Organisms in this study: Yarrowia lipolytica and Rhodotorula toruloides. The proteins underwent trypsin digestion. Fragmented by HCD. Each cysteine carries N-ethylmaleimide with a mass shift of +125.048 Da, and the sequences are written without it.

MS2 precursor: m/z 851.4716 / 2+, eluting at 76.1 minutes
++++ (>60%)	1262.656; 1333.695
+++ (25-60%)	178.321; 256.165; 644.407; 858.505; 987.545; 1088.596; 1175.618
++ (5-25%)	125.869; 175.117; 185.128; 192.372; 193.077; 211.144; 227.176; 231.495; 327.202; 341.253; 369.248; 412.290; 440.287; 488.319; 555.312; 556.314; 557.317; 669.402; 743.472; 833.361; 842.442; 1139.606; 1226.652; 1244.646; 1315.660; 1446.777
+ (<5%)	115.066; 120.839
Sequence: AAILASSTEDVGVLTVR, probability 99%
Chemical formula: C73H128N20O26
Calculated monoisotopic mass: 1700.9309 Da
Precursor mass error: -1.3 ppm
Matched intensity: 73%
Backbone bonds with an ion: 11 of 16
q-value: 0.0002
Precursor neutral mass: 1700.929 Da
Order not fixed by the main ion series: A1-I3, G12-V13, L14-V16
Annotation: 175.117 -> y1, 185.128 -> internal AI, 227.176 -> internal IL, 256.165 -> b3, 341.253 -> a4, 369.248 -> b4, 412.290 -> a5, 440.287 -> b5, 488.319 -> y4, 644.407 -> y6, 743.472 -> y7, 858.505 -> y8, 987.545 -> y9, 1088.596 -> y10, 1175.618 -> y11, 1244.646 -> y12-H2O, 1262.656 -> y12, 1333.695 -> y13, 1446.777 -> y14